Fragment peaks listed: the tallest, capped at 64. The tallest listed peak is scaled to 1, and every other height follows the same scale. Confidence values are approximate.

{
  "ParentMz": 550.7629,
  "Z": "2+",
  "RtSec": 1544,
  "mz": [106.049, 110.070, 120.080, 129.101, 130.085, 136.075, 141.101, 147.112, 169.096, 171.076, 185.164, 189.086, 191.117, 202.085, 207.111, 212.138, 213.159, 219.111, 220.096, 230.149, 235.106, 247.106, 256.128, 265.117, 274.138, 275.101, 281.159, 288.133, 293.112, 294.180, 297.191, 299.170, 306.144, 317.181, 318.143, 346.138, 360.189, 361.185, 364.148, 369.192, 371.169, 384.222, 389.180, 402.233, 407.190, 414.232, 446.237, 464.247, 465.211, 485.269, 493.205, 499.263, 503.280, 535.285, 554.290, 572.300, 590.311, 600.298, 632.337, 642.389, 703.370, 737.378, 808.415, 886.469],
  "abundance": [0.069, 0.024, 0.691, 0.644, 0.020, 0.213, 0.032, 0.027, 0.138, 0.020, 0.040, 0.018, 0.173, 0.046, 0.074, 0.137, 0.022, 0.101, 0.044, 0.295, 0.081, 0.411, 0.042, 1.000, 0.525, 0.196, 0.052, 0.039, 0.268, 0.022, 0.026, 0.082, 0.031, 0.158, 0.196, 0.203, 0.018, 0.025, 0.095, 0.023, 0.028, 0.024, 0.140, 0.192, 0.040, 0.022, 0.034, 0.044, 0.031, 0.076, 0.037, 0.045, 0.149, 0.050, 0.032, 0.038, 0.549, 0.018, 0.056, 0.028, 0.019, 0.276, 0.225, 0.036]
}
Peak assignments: 106.049 [y1], 120.080 [immonium F], 136.075 [immonium Y], 141.101 [PA-CO internal], 169.096 [PA internal], 171.076 [ST-H2O internal], 189.086 [ST internal], 191.117 [AF-CO internal], 207.111 [YA-CO internal], 212.138 [TK-H2O internal], 219.111 [AF internal], 230.149 [TK internal], 235.106 [YA internal], 256.128 [y3-H2O], 265.117 [a2], 274.138 [y3], 275.101 [b2-H2O], 288.133 [AFS-H2O internal], 293.112 [b2], 297.191 [KPA internal], 299.170 [STK-H2O internal], 306.144 [AFS internal], 317.181 [STK internal], 346.138 [b3-H2O], 360.189 [y7-H2O^2], 364.148 [b3], 369.192 [y7^2], 384.222 [y4-H2O], 402.233 [y4], 407.190 [AFST internal], 414.232 [STKP internal], 464.247 [FSTK internal], 485.269 [y5-H2O], 493.205 [b4-H2O], 503.280 [y5], 572.300 [y6-H2O], 590.311 [y6], 737.378 [y7], 808.415 [y8]
Interpretation: EYAFSTKPAS
ID confidence: firm
Elemental formula: C50H73N11O17
Monoisotopic mass: 1099.5186 Da
Intensity explained: 75%
Species: Flavobacterium johnsoniae
Stretches of unproven order: E1-Y2, P8-A9

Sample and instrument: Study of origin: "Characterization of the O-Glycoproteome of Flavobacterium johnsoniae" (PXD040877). Sample source (organism): Flavobacterium johnsoniae UW101. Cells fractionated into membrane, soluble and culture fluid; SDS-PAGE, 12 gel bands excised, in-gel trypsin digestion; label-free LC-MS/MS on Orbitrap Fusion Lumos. The sample: strain: UW101; material: soluble fraction; extract: SDS-PAGE gel bands, trypsin digest. The proteins underwent trypsin digestion. Instrument of acquisition: Orbitrap Fusion Lumos.